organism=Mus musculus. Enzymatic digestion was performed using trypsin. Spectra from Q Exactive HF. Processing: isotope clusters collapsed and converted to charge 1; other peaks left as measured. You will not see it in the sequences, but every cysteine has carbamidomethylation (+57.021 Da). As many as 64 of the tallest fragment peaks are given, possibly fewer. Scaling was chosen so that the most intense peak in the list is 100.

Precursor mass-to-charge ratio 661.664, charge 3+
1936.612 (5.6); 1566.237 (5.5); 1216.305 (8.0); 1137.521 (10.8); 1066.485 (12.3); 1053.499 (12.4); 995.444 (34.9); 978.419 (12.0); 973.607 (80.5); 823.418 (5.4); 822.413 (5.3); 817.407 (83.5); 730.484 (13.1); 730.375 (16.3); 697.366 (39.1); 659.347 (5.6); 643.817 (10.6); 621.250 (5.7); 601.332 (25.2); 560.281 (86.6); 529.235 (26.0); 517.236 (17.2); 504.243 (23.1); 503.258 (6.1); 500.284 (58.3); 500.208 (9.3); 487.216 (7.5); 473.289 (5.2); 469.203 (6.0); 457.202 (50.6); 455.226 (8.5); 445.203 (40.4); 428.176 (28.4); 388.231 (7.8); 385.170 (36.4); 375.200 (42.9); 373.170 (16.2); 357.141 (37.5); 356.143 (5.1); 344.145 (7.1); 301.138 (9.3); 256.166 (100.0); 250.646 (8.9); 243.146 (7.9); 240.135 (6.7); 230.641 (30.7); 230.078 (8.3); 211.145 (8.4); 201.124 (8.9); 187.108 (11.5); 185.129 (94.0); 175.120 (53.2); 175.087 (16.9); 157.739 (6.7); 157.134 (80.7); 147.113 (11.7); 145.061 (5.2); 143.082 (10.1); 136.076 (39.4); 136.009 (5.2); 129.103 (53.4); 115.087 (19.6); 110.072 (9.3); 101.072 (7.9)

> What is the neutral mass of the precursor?
1981.970 Da, found by subtracting 1.00728 from the m/z and multiplying the difference by 3.

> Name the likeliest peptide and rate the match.
* NKPQASAPGSDLSETPVER, probability 98%

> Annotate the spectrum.
101.072: immonium Q
175.120: y1
243.146: b2
250.646: y4(2+)
357.141: internal-PGSD
455.226: internal-PQASA
500.284: y4
601.332: y5
643.817: y12(2+)
697.366: b7
730.375: y6
817.407: y7
1053.499: b11

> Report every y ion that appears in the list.
y1, y4, y5, y6, y7 and y12.